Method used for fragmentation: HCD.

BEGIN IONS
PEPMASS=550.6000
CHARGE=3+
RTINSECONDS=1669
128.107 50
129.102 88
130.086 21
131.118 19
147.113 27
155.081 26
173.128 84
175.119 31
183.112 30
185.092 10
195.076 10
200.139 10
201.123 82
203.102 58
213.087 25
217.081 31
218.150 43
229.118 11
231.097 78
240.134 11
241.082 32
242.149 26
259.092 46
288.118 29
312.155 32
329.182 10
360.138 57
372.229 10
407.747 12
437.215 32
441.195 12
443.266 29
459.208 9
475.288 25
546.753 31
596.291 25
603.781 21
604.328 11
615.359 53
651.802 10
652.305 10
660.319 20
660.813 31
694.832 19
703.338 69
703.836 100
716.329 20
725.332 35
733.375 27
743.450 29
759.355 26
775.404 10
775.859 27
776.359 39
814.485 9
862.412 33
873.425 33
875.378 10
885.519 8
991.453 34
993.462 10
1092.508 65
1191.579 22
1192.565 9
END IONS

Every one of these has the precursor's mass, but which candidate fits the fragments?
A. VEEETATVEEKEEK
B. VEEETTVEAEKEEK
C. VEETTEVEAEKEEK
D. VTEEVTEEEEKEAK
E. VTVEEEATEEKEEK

VTEEVTEEEEKEAK, option D.

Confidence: good
Peak labels:
129.102  y1-H2O
130.086  y1-NH3
147.113  y1
173.128  a2
183.112  b2-H2O
200.139  y2-H2O
201.123  b2
218.150  y2
312.155  b3-H2O
329.182  y3-H2O
360.138  int. TEE
441.195  b4-H2O
459.208  b4
475.288  y4
546.753  y9^2+
596.291  y10^2+
604.328  y5
651.802  y11-H2O^2+
652.305  b11^2+
660.813  y11^2+
716.329  y12-H2O^2+
725.332  y12^2+
733.375  y6
775.859  y13^2+
776.359  y13^2+ isotope
862.412  y7
991.453  y8
1092.508  y9
1191.579  y10